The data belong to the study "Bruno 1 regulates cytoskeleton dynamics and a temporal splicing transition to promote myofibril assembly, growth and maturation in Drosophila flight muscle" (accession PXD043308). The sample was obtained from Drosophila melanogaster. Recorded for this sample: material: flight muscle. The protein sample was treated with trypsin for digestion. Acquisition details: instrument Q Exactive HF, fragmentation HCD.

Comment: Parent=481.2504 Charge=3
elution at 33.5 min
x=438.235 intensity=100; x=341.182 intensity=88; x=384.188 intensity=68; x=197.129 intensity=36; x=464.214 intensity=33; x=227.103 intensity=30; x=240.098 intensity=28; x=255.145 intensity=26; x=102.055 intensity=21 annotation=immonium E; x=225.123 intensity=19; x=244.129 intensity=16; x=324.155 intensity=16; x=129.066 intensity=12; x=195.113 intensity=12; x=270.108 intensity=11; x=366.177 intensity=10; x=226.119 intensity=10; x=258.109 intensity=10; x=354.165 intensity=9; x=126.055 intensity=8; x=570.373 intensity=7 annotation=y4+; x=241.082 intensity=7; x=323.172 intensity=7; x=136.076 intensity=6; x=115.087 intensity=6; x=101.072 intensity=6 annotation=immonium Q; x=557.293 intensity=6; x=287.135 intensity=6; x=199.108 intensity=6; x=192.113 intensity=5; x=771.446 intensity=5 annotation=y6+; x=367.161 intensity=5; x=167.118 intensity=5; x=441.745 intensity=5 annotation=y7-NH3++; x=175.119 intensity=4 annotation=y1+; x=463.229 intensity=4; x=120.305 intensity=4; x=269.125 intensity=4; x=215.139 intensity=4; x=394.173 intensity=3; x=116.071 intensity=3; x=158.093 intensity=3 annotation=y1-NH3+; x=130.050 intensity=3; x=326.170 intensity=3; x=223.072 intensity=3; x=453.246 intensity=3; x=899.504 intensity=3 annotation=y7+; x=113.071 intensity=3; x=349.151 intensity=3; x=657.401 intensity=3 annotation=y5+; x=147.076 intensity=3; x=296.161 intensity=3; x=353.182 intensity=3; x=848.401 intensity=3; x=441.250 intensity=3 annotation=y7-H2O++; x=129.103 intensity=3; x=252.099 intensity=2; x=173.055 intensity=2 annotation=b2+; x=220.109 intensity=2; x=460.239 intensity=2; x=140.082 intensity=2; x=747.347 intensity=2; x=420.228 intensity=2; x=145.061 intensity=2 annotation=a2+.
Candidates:
- DGEQIQNSPK(cam)IR, uncertain, 40%
Observed mass: 1440.729 Da